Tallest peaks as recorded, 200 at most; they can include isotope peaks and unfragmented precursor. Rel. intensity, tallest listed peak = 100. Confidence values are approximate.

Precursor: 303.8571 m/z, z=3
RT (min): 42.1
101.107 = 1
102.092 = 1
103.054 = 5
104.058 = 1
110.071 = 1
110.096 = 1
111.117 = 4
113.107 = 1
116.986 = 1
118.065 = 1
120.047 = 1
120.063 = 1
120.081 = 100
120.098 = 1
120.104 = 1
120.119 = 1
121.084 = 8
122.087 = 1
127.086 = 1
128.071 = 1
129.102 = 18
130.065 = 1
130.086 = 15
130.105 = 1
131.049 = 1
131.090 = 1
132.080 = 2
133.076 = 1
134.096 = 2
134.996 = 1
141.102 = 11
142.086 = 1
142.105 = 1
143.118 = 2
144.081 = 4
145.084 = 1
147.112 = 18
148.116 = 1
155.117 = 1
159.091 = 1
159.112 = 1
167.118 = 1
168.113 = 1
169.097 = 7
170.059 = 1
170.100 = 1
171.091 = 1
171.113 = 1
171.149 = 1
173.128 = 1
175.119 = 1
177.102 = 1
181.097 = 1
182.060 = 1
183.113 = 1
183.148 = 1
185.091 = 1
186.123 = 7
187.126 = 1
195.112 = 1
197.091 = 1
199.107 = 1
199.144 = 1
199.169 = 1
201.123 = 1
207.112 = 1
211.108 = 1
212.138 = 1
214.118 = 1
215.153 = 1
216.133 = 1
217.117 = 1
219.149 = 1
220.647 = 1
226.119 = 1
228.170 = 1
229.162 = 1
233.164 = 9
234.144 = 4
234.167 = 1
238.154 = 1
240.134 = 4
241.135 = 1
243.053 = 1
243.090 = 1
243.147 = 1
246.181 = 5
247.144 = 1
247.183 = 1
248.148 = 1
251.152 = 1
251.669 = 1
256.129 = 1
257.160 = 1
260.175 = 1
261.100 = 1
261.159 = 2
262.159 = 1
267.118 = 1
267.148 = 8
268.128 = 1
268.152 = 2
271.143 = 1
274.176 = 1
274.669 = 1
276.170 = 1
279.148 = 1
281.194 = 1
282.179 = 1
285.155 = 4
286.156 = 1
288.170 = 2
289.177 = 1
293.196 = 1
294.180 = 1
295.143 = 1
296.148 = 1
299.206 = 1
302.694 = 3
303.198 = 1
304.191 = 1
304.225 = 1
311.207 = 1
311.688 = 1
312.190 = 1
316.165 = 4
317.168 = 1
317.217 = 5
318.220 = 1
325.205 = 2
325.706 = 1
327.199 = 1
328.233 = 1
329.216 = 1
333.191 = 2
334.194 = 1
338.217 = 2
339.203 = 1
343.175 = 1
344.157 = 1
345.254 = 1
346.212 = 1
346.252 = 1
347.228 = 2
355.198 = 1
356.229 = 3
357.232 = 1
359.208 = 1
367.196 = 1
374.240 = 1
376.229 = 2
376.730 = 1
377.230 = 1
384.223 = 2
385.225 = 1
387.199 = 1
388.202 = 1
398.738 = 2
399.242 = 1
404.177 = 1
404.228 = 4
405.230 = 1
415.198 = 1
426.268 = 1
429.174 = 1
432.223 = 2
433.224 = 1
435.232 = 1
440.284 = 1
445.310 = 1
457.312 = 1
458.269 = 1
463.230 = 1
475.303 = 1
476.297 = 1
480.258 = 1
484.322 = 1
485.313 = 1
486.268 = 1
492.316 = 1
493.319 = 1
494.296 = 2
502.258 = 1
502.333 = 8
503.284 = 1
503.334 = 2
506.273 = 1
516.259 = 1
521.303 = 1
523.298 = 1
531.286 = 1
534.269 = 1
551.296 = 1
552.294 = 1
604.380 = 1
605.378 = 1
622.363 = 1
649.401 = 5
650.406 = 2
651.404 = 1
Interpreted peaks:
147.11 → y_1
246.18 → y_2
317.22 → y_3
159.11 → y_3^2
502.33 → y_4
251.67 → y_4^2
649.40 → y_5
325.21 → y_5^2
398.74 → y_6^2
261.16 → b_2
129.10 → y_1-H2O
130.09 → y_1-NH3
228.17 → y_2-H2O
299.21 → y_3-H2O
484.32 → y_4-H2O
243.15 → b_2-H2O
288.17 → b_4-H2O^2
233.16 → a_2
143.12 → internal AV-CO
171.11 → internal AV
257.16 → internal K[+57.0215]A
267.15 → internal FF-CO
295.14 → internal FF
333.19 → internal FK[+57.0215]
356.23 → internal K[+57.0215]AV
404.23 → internal FK[+57.0215]A
480.26 → internal FFK[+57.0215]
551.30 → internal FFK[+57.0215]A
101.11 → immonium K
120.08 → immonium F
130.11 → y_1-H2O M+1
131.09 → y_1-NH3 M+1
148.12 → y_1 M+1
234.17 → a_2 M+1
247.18 → y_2 M+1
262.16 → b_2 M+1
268.15 → internal FF-CO M+1
318.22 → y_3 M+1
325.71 → y_5^2 M+1
334.19 → internal FK[+57.0215] M+1
357.23 → internal K[+57.0215]AV M+1
399.24 → y_6^2 M+1
405.23 → internal FK[+57.0215]A M+1
503.33 → y_4 M+1
552.29 → internal FFK[+57.0215]A M+1
650.41 → y_5 M+1
651.40 → y_5 M+2
Proposed sequence: IFFK[+57.0215]AVK (very likely, 90%)
Modified residues: carbamidomethylation on K4
Elemental formula: C46H72N10O9
Precursor error: +1.2 ppm
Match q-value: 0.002

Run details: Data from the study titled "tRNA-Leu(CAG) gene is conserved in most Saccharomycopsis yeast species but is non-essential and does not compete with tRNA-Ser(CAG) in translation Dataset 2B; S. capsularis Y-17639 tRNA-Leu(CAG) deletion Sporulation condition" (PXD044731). Sampled organism(s): Saccharomycopsis capsularis. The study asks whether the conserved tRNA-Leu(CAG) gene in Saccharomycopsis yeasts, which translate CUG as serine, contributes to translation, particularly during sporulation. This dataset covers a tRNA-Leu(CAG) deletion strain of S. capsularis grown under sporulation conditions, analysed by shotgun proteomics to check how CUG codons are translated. Conditions of this sample: strain: NRRL Y-17639; genotype: tRNA-Leu(CAG) deletion; material: cells; treatment: sporulation condition; medium: YM agar; time: 24 days at 25 °C. The peptides result from digestion with trypsin. How were the spectra acquired? On Q Exactive, using HCD.